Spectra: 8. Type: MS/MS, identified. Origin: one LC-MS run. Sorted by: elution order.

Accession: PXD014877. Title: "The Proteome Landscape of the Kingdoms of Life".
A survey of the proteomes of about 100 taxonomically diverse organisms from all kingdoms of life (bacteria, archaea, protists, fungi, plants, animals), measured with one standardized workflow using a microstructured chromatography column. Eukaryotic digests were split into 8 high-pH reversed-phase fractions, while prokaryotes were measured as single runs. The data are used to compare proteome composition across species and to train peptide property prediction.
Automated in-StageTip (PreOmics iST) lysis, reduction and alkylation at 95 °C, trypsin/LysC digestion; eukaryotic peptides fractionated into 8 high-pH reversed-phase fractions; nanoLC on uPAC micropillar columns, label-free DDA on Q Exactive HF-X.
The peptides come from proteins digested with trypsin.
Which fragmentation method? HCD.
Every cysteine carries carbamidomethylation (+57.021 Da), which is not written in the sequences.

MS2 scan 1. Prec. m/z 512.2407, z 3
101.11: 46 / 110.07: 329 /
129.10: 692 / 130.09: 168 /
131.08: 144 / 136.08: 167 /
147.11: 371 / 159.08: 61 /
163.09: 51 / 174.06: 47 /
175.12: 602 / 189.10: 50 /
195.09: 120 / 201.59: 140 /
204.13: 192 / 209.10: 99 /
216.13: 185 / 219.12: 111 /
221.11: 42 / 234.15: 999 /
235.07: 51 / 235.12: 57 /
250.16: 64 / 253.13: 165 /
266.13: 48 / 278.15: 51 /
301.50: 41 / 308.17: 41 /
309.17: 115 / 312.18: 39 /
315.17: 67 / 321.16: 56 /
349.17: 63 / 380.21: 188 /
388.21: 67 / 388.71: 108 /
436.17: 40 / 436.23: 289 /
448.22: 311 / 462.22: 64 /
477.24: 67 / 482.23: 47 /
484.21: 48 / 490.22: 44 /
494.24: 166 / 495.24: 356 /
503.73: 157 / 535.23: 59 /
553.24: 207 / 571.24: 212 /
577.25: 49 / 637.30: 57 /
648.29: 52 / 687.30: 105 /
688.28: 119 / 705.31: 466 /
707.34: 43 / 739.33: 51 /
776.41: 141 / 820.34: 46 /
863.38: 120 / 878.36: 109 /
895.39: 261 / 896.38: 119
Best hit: HASSTSVSAGSNDNAK picked at isotope +2
Confidence in the match: 90%
Other candidates: nothing close
Mods: none; Calculated mass: 1531.6863 Da; Share of listed intensity explained: 33%; Backbone bonds with an ion: 7 of 15; Protein match: Glutaredoxin-3 (GLRX3, A0A8V0X242); Position in protein: 108-123; Protein's organism: Gallus gallus; Observed mass: 1533.700 Da (M+2 peak)
Peak annotations:
- 129.10: y1-H2O
- 705.31: y7
- 147.11: y1
- 110.07: imm H
- 571.24: b6
- 553.24: b6-H2O
- 130.09: y1-NH3
- 863.38: y9
- 688.28: y7-NH3
- 687.30: y7-H2O
- 209.10: b2
- 315.17: y3-NH3
- 535.23: b12-NH3++
- 648.29: y6
- 739.33: b8-H2O
- 484.21: b5
- 101.11: imm K

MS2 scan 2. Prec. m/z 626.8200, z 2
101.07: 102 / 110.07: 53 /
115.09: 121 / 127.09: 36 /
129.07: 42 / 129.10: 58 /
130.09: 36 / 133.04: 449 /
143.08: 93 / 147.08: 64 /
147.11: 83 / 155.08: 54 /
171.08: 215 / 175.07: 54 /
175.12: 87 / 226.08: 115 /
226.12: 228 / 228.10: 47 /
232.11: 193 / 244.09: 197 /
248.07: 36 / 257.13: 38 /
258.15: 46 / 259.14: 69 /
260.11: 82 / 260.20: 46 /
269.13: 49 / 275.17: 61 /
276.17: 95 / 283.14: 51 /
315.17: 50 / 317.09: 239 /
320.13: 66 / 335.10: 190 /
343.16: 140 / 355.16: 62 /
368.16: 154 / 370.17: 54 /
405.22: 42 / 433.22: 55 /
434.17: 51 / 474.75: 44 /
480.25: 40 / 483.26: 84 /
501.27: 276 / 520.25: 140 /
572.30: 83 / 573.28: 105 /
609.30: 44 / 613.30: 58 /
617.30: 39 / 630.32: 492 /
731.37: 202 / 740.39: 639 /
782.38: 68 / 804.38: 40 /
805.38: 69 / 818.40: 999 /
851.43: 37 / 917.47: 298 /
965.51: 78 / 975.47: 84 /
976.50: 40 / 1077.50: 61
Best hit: AASGPQPAAPEQK picked at isotope +1
Confidence in the match: 99%
Other candidates: nothing close
Mods: none; Calculated mass: 1250.6255 Da; Share of listed intensity explained: 26%; Backbone bonds with an ion: 8 of 12; Observed mass: 1251.625 Da (M+1 peak)
Peak annotations:
- 740.39: y7
- 501.27: y4
- 115.09: a2
- 101.07: imm Q
- 143.08: b2
- 483.26: y9++
- 572.30: y5
- 147.11: y1
- 965.51: y9
- 355.16: int. PEQ
- 275.17: y2
- 129.10: y1-H2O
- 370.17: int. SGPQ
- 283.14: int. GPQ
- 269.13: b4-H2O
- 258.15: y2-NH3
- 474.75: y9-NH3++
- 609.30: b7
- 851.43: y8-NH3
- 130.09: y1-NH3

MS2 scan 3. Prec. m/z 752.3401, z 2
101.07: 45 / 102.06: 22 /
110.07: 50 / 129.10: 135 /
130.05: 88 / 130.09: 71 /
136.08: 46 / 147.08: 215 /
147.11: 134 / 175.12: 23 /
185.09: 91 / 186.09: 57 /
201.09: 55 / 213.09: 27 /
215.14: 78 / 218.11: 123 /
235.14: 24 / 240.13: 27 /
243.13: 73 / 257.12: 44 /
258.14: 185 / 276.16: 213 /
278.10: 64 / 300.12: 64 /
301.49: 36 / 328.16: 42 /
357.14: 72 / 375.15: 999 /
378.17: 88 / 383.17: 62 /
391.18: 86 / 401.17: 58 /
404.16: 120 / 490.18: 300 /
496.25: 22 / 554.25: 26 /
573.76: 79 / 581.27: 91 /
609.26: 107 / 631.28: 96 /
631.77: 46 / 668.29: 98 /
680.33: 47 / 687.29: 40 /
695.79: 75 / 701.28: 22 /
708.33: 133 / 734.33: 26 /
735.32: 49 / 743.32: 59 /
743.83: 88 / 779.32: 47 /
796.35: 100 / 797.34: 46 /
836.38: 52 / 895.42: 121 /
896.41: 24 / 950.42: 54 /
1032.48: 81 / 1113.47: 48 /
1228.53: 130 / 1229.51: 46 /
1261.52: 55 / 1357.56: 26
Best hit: IEN(deam)NHVQNYDEK
Confidence in the match: 85%
Other candidates: IENN(deam)HVQNYDEK (10%)
These differ only in where the modification sits.
Mods: deamidation on N3; Calculated mass: 1502.6638 Da; Mass error: +1.3 ppm; Share of listed intensity explained: 45%; Backbone bonds with an ion: 11 of 11; Protein match: Eukaryotic translation initiation factor 4E binding protein 1 (EIF4EBP1, A0A8V0ZBV4); Position in protein: 92-103; Protein's organism: Gallus gallus; Observed mass: 1502.666 Da
Peak annotations (first sequence):
- 276.16: y2
- 258.14: y2-H2O
- 129.10: y1-H2O
- 147.11: y1
- 708.33: b6
- 1228.53: b10
- 895.42: y7
- 609.26: b5
- 796.35: y6
- 668.29: y5
- 631.28: y10++
- 581.27: a5
- 743.83: prec-NH3++
- 391.18: y3
- 1032.48: y8
- 573.76: y9++
- 215.14: a2
- 695.79: y11++
- 243.13: b2
- 130.09: y1-NH3
- 950.42: b8
- 836.38: b7
- 110.07: imm H
- 779.32: y6-NH3
- 136.08: imm Y
- 101.07: imm Q
- 687.29: y11-NH3++
- 1357.56: b11
- 554.25: y4
- 102.06: imm E

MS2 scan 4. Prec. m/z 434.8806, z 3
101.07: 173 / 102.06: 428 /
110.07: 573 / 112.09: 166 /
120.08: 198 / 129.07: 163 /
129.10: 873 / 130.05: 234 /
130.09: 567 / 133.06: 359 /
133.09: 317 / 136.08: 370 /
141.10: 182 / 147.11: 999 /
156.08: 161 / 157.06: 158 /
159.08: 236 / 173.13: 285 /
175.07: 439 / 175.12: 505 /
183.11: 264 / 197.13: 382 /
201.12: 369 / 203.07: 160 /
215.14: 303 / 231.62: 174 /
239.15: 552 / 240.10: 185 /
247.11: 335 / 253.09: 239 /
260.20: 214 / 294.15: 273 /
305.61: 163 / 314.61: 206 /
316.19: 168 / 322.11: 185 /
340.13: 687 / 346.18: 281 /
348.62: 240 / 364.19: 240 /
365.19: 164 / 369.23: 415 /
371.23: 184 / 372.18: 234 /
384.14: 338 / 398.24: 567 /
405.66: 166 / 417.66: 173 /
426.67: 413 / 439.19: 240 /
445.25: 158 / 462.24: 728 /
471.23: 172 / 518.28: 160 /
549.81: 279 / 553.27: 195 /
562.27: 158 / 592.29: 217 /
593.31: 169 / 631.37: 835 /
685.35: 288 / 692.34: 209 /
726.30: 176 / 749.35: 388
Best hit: LSDHVGTEPAM(ox)K picked at isotope +2
Confidence in the match: 99%
Other candidates: nothing close
Mods: oxidation on M11; Calculated mass: 1299.6129 Da; Share of listed intensity explained: 41%; Backbone bonds with an ion: 7 of 11; Observed mass: 1301.620 Da (M+2 peak)
Peak annotations:
- 147.11: y1
- 129.10: y1-H2O
- 462.24: y4
- 340.13: int. SDH
- 110.07: imm H
- 398.24: y4-CH4SO
- 130.09: y1-NH3
- 102.06: imm E
- 749.35: y7
- 201.12: b2
- 685.35: y7-CH4SO
- 173.13: a2
- 294.15: y2
- 183.11: b2-H2O
- 439.19: int. SDHV
- 692.34: y6
- 322.11: int. SDH-H2O
- 231.62: y4++
- 365.19: y3

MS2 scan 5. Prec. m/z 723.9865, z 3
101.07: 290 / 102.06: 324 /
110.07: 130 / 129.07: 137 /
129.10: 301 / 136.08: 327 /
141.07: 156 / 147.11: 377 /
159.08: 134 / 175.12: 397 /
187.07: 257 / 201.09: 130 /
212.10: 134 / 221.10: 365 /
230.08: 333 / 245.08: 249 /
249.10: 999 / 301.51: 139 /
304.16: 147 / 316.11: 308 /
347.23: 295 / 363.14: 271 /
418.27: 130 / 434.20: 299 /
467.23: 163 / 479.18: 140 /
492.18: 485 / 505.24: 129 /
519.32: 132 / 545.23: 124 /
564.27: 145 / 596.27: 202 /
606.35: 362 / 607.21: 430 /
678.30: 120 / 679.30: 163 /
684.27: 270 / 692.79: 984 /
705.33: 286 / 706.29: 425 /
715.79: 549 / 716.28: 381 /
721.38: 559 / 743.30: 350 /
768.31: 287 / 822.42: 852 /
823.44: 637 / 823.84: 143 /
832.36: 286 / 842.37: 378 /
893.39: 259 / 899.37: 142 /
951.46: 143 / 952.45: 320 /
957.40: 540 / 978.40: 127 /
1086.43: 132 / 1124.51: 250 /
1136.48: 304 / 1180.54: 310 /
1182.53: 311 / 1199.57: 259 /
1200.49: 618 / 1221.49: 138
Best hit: GTAGNSGGAEGGAGGDETDSTASLK picked at isotope +3
Confidence in the match: 90%
Other candidates: nothing close
Mods: none; Calculated mass: 2165.9309 Da; Share of listed intensity explained: 23%; Backbone bonds with an ion: 11 of 24; Protein match: Zinc finger CCCH-type containing 4 (ZC3H4, A0A8V0XUM3); Position in protein: 981-1005; Protein's organism: Gallus gallus; Observed mass: 2168.938 Da (M+3 peak)
Peak annotations:
- 822.42: y8
- 721.38: y7
- 147.11: y1
- 606.35: y6
- 102.06: imm E
- 1180.54: y12
- 129.10: y1-H2O
- 347.23: y3
- 467.23: y9-H2O++
- 141.07: b2-H2O
- 951.46: y9
- 212.10: b3-H2O
- 159.08: b2
- 519.32: y5
- 418.27: y4
- 545.23: b7

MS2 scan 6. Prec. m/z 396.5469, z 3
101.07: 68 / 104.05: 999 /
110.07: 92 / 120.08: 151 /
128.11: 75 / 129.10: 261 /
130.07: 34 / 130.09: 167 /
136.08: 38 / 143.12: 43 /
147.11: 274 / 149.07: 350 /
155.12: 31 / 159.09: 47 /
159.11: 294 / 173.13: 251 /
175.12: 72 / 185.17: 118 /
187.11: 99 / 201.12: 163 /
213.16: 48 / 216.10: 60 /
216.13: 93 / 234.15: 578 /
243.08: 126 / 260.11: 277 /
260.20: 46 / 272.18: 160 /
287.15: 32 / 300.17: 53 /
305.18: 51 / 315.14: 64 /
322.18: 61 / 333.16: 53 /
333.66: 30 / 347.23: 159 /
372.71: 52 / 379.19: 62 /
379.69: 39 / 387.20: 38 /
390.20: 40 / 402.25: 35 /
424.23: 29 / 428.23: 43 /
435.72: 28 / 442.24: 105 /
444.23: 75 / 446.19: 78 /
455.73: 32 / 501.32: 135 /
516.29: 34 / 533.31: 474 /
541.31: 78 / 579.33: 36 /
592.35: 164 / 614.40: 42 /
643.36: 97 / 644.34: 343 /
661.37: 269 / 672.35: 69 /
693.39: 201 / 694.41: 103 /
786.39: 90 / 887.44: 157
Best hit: LSVTNMVHSAK picked at isotope +1
Confidence in the match: 98%
Other candidates: nothing close
Mods: none; Calculated mass: 1185.6176 Da; Share of listed intensity explained: 34%; Backbone bonds with an ion: 8 of 10; Protein match: Rab3 GTPase-activating protein catalytic subunit (RAB3GAP1, A0A8V0ZAZ7); Position in protein: 405-415; Protein's organism: Gallus gallus; Observed mass: 1186.619 Da (M+1 peak)
Peak annotations:
- 104.05: imm M
- 147.11: y1
- 129.10: y1-H2O
- 173.13: a2
- 130.09: y1-NH3
- 201.12: b2
- 887.44: y8
- 442.24: y4
- 110.07: imm H
- 786.39: y7
- 541.31: y5
- 444.23: y8++
- 672.35: y6
- 305.18: y3
- 424.23: y4-H2O
- 435.72: y8-NH3++

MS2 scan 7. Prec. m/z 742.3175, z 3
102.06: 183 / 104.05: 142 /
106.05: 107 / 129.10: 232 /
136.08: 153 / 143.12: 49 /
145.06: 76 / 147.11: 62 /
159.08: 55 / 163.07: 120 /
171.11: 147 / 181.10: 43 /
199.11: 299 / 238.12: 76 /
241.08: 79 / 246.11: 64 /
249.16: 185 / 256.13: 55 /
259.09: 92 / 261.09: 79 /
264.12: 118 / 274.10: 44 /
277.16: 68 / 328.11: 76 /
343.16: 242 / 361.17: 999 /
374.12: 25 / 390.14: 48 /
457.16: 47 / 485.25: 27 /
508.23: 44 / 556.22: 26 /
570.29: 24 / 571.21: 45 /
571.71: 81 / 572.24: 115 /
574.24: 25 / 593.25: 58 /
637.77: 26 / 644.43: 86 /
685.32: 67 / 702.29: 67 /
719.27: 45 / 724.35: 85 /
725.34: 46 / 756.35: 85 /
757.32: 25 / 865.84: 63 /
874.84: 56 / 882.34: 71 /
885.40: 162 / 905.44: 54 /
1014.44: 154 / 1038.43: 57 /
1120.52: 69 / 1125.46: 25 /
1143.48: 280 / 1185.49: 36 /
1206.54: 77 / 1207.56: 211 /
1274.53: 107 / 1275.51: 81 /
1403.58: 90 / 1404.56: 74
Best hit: KPGSAEDAEEEM(ox)EEDTVPTGS picked at isotope +1
Confidence in the match: 90%
Other candidates: nothing close
Mods: oxidation on M12; Calculated mass: 2222.9009 Da; Share of listed intensity explained: 58%; Backbone bonds with an ion: 10 of 20; Observed mass: 2223.931 Da (M+1 peak)
Peak annotations:
- 361.17: y4
- 199.11: int. PT
- 1143.48: b11
- 343.16: b7++
- 102.06: imm E
- 885.40: b9
- 1014.44: b10
- 171.11: int. PT-CO
- 104.05: imm M
- 163.07: y2
- 264.12: y3
- 572.24: b11++
- 106.05: y1
- 259.09: int. EE
- 756.35: b8
- 241.08: int. EE-H2O
- 145.06: y2-H2O
- 238.12: int. PTG-H2O
- 685.32: b7
- 246.11: y3-H2O
- 256.13: int. PTG
- 159.08: int. SA
- 181.10: int. PT-H2O
- 374.12: int. EED
- 1125.46: b11-H2O
- 570.29: b6

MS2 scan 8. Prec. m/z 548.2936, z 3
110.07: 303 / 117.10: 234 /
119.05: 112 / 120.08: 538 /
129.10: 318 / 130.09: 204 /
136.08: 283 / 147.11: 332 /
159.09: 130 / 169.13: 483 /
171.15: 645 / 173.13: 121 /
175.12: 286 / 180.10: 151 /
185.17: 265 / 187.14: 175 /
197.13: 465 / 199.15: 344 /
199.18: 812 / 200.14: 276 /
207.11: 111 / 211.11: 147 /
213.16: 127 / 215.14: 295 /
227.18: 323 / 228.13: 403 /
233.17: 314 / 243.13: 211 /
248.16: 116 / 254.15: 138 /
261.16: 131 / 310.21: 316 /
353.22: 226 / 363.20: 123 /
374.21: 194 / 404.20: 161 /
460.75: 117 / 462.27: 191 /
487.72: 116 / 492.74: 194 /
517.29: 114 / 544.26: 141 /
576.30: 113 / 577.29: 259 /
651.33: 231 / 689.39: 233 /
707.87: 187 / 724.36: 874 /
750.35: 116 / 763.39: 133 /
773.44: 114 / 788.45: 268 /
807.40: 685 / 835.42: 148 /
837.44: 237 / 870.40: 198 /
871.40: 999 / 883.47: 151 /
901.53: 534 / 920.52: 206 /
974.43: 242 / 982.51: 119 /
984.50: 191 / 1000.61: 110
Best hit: VQITLISHDCGGLTK picked at isotope +1
Confidence in the match: 99%
Other candidates: nothing close
Mods: only the fixed ones; Calculated mass: 1640.8556 Da; Share of listed intensity explained: 18%; Backbone bonds with an ion: 6 of 14; Protein match: Pterin-4-alpha-carbinolamine dehydratase 2 (PCBD2, Q9DG45); Position in protein: 73-87; Protein's organism: Gallus gallus; Observed mass: 1641.859 Da (M+1 peak)
Peak annotations:
- 228.13: b2
- 147.11: y1
- 129.10: y1-H2O
- 110.07: imm H
- 200.14: a2
- 974.43: y9
- 651.33: y12++
- 130.09: y1-NH3
- 707.87: y13++
- 211.11: b2-NH3
- 544.26: y10++
- 763.39: y14-NH3++
- 487.72: y9++
- 248.16: y2